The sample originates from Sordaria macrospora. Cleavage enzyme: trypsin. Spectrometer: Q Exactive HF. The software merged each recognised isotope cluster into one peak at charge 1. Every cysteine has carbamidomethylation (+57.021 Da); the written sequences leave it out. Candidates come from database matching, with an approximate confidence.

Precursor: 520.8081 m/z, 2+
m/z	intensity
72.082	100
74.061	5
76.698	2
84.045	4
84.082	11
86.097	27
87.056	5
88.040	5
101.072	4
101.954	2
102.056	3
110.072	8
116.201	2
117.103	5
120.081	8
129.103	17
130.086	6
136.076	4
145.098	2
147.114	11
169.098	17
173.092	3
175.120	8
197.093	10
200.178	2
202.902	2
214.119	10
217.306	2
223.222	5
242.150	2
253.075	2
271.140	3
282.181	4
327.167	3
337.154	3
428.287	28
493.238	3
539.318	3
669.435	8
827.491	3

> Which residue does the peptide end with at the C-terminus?
Lysine, written K.

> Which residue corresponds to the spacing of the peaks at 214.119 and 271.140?
A residue mass of 57.021, that of glycine (G), matches the observed gap of 57.021.

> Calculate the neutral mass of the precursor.
Applying (m/z − 1.00728) × 2 yields 1039.602 Da.

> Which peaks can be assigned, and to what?
y1+ +K (147.114); y4+ +PAI (428.287); y6+ +LQ (669.435); y8+ +GT (827.491); b2+ +VN (214.119); b3+ +G (271.140); y1-H2O+ (129.103); y1-NH3+ (130.086); y5-NH3+ (539.318); b2-NH3+ (197.093); internal PA (169.098); internal LQ (242.150); internal PAI (282.181); imm(V) (72.082); imm(T) (74.061); imm(Q-NH3) (84.045); imm(K-NH3) (84.082); imm(L/I) (86.097); imm(N) (87.056); imm(Q) (101.072)

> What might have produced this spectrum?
{"VNGTLQPAIK": 0.99}